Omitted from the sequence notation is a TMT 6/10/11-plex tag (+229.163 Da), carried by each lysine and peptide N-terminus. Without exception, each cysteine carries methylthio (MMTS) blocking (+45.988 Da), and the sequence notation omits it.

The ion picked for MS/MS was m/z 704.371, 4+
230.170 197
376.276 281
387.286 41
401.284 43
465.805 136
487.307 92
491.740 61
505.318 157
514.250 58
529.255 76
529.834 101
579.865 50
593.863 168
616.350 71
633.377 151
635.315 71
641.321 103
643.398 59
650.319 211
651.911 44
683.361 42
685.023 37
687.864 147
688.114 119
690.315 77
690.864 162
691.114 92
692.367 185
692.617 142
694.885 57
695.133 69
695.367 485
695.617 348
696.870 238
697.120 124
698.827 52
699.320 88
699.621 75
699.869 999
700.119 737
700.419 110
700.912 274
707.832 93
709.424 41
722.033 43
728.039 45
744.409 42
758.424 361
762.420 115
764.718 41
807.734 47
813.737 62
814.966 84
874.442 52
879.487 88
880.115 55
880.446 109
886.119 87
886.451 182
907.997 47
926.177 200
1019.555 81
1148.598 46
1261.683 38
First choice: no reliable match

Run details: The biological source of the sample is Mus musculus. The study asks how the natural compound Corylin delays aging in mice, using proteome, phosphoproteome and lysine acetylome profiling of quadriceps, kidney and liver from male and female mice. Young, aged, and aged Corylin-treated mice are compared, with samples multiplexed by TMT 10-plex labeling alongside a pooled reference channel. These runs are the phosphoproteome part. Experimental condition: strain: C57BL/6J; material: quadriceps muscle; extract: TiO2 phosphopeptide enrichment (acetyl-lysine flow-through); sex: female; mixed groups: young, aged, aged + Corylin, pooled reference. enzyme=trypsin. For these measurements the instrument was Orbitrap Fusion Lumos.